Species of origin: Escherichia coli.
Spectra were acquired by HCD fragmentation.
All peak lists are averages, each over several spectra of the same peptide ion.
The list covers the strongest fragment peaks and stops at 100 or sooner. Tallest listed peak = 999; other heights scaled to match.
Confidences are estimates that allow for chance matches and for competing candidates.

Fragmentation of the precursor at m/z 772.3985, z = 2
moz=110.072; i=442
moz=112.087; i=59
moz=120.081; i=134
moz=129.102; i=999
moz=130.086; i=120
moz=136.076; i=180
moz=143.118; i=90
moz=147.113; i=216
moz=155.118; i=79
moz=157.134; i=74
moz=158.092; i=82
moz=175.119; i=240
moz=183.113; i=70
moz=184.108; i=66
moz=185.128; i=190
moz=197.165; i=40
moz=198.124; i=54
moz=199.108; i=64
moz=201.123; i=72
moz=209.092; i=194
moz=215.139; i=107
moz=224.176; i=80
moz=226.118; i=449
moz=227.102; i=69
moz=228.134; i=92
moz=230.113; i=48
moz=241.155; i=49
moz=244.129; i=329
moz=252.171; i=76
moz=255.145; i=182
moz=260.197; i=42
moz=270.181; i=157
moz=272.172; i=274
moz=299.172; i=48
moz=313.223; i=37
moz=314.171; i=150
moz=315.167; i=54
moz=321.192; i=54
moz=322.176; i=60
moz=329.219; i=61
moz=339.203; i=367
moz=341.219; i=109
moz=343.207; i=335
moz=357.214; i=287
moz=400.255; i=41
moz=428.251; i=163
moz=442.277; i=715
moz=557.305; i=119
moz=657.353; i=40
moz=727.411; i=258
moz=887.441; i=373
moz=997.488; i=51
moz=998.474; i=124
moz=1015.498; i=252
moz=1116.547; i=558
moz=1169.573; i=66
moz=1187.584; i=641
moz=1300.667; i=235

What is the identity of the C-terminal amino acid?
Arginine, written R.

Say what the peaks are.
y_1 +R: 175.119
y_2 +P: 272.172
y_3 +A: 343.207
y_4 +V: 442.277
y_5 +D: 557.305
y_7 +GL: 727.411
y_8 +C[Carbamidomethyl]: 887.441
y_9 +Q: 1015.498
y_10 +T: 1116.547
y_11 +A: 1187.584
y_12 +L: 1300.667
b_2 +DK: 244.129
b_3 +L: 357.214
b_4 +A: 428.251
b_6 +TQ: 657.353
y_1-NH3: 158.092
y_2-NH3: 255.145
y_9-H2O: 997.488
y_9-NH3: 998.474
y_11-H2O: 1169.573
b_2-H2O: 226.118
b_2-NH3: 227.102
b_3-H2O: 339.203
a_3: 329.219
a_4: 400.255
LA-CO internal: 157.134
LA internal: 185.128
TQ internal: 230.113
KLA internal: 313.223
immonium R-NH3: 112.087

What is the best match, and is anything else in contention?
DKLATQC[Carbamidomethyl]GLDVAPR
Probability: 0.99
Runners-up: none close

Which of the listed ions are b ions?
b2, b3, b4 and b6.

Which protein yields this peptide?
Nitrite reductase (NADH) large subunit (nirB, P08201), residues 247 to 260.